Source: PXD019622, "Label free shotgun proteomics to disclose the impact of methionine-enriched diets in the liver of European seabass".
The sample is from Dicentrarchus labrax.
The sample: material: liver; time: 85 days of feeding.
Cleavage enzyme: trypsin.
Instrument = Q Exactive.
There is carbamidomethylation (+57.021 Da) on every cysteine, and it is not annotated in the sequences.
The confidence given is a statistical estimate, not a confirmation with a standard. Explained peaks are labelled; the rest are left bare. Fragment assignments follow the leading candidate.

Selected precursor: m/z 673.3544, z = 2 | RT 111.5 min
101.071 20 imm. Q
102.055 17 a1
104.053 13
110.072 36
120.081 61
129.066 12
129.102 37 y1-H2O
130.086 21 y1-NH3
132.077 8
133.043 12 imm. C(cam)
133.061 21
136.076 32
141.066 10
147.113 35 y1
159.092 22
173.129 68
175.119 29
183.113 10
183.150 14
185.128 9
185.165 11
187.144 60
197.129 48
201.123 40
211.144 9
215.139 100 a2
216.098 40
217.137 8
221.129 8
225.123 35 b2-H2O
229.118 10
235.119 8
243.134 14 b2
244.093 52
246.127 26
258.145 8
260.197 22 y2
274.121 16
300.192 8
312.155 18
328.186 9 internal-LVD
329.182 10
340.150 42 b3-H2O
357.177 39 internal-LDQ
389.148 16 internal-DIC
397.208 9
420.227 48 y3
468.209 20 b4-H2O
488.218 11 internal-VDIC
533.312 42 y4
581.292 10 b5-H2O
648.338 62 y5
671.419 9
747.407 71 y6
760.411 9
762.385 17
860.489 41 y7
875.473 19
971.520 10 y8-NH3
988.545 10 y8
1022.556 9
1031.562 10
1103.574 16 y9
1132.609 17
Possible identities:
1) ELDQLVDICLK, firm
Modifications: only the fixed ones | Formula: C58H100N14O20S | Calculated mass: 1344.6959 Da | Matched intensity: 48% | Bond coverage: 9 of 10 | Source protein: N-acetylgalactosamine kinase (galk2, A0A8C4EIR2) | Protein's organism: Dicentrarchus labrax